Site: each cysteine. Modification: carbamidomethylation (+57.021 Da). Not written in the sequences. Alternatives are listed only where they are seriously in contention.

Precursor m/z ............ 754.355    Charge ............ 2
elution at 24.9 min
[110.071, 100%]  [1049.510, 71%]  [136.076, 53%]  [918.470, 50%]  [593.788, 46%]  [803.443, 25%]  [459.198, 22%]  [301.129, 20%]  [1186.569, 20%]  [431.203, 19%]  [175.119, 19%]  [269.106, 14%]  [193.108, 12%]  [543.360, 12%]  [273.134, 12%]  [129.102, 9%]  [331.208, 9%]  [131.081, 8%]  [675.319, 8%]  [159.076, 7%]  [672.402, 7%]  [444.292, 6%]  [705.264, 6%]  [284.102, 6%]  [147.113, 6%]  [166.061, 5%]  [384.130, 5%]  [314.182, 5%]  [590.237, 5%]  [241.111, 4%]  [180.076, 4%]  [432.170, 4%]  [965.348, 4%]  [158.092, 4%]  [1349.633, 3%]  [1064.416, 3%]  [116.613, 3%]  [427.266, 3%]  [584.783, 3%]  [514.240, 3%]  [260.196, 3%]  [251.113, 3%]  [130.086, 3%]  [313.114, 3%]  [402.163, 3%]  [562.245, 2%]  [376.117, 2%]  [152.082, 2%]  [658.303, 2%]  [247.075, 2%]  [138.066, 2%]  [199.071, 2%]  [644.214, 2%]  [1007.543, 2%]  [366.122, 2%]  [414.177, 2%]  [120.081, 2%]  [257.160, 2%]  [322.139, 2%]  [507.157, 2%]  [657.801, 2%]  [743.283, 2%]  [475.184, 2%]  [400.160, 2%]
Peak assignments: 175.119 [y1 +R]; 331.208 [y3 +GV]; 444.292 [y4 +L]; 543.360 [y5 +V]; 672.402 [y6 +E]; 803.443 [y7 +M]; 918.470 [y8 +D]; 1049.510 [y9 +M]; 1186.569 [y10 +H]; 593.788 [y10++]; 1349.633 [y11 +Y]; 675.319 [y11++]; 159.076 [b2 +SA]; 322.139 [b3 +Y]; 459.198 [b4 +H]; 590.237 [b5 +M]; 705.264 [b6 +D]; 965.348 [b8 +ME]; 1064.416 [b9 +V]; 158.092 [y1-NH3]; 257.160 [y2-NH3]; 314.182 [y3-NH3]; 427.266 [y4-NH3]; 584.783 [y10-H2O++]; 131.081 [a2]; 431.203 [a4]; 562.245 [a5]; 241.111 [int(HM-CO)]; 247.075 [int(MD)]; 269.106 [int(HM)]; 273.134 [int(YH-CO)]; 301.129 [int(YH)]; 376.117 [int(DME)]; 384.130 [int(HMD)]; 432.170 [int(YHM)]; 475.184 [int(DMEV)]; 507.157 [int(MDME)]; 110.071 [immonium H]; 136.076 [immonium Y]
Peptide matches:
1. SAYHMDMEVLGVR: 0.99
Modifications: none | Chemical formula: C64H102N18O20S2 | Calculated monoisotopic mass: 1506.6959 Da | Intensity explained: 87% | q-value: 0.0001 | Neutral mass: 1506.695 Da | Order taken from the database: S1-A2, G11-V12

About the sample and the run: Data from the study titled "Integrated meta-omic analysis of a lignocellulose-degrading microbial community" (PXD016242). Recorded for this sample: organism: SEM1b microbial consortium (Ruminiclostridium thermocellum, Coprothermobacter proteolyticus, Methanothermobacter thermautotrophicus and others); material: cells from culture; medium: spruce cellulose medium; time: 13 h. Peptides were produced with trypsin as the protease. Mass spectrometer: Q Exactive. Fragmentation method: HCD.